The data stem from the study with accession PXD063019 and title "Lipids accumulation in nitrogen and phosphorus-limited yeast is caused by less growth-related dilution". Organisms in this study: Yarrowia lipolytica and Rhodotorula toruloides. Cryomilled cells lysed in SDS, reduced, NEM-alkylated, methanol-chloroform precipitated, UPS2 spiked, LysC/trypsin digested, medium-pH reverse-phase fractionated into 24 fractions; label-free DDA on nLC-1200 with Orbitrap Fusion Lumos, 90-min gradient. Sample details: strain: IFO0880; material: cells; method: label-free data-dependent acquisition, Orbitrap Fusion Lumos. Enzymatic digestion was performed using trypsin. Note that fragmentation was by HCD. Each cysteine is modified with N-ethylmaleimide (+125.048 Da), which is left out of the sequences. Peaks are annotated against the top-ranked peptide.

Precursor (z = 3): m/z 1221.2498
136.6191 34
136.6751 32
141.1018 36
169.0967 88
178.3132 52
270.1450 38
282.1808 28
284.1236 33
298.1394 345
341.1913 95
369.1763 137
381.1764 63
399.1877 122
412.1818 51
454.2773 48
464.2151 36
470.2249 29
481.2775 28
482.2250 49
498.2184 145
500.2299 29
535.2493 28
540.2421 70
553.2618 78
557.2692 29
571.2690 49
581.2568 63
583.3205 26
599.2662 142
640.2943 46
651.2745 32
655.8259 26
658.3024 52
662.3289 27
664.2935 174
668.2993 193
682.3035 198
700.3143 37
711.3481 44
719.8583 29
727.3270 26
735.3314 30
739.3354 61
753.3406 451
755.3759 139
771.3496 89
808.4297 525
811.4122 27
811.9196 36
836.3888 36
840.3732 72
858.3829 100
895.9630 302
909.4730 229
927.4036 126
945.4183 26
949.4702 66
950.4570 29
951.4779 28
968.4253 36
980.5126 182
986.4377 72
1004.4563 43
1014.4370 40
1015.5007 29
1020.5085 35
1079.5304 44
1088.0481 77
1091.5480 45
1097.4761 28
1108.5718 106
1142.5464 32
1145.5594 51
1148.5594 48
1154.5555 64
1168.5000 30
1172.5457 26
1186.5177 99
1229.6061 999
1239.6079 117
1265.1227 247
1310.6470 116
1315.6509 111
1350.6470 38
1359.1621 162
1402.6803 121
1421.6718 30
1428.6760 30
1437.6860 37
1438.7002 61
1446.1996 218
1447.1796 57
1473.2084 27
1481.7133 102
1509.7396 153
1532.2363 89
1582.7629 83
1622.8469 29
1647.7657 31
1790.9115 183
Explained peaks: y3 at 341.19, y4 at 454.28, y5 at 583.32, y7 at 808.43, y8 at 909.47, y9 at 980.51, y10 at 1108.57, y11 at 1239.61, y12 at 1310.65, y12^2 at 655.83, y13 at 1438.70, y13^2 at 719.86, y14 at 1509.74, y14^2 at 755.38, y15^2 at 811.92, y17 at 1790.91, y17^2 at 895.96, y20^2 at 1088.05, y21^2 at 1145.56, y23^2 at 1229.61, y24^2 at 1265.12, y25^2 at 1315.65, y26^2 at 1359.16, y27^2 at 1402.68, y28^2 at 1446.20, y29^2 at 1481.71, y30^2 at 1532.24, y31^2 at 1582.76, y34^3 at 1154.56, b3 at 298.14, b4 at 369.18, b5 at 498.22, b6 at 599.27, b7 at 700.31, b8 at 771.35, b9 at 858.38, b10 at 945.42, y10-NH3 at 1091.55, y13-NH3 at 1421.67, y13-NH3^2 at 711.35, y18-NH3^2 at 951.48, y19-NH3^2 at 1015.50, y20-NH3^2 at 1079.53, y26-NH3^2 at 1350.65, y28-NH3^2 at 1437.69, y29-NH3^2 at 1473.21, b6-H2O at 581.26, b7-H2O at 682.30, b8-H2O at 753.34, b9-H2O at 840.37, b10-H2O at 927.40, b11-H2O at 1014.44, b13-H2O at 1186.52, a3 at 270.15, a5 at 470.22, a6 at 571.27, internal AP-CO at 141.10, internal AP at 169.10, internal PAI at 282.18, internal PAD at 284.12, internal PAET at 399.19, internal PADQ at 412.18, internal PAIAQ at 481.28, internal PAETT at 500.23, internal PADQQ at 540.24, internal PADQQQ at 668.30
Sequence: [Acetyl]-SAPAETTASSSTAPADQQQPAIAQAMQATPQELGHK
Certainty: 99%
PTMs: acetylation on the N-terminus | Theoretical neutral mass: 3660.7326 Da | Mass error: -1.4 ppm | Matched intensity: 84% | Backbone bonds with an ion: 27 of 35 | Organism: Rhodotorula toruloides | Neutral mass: 3660.728 Da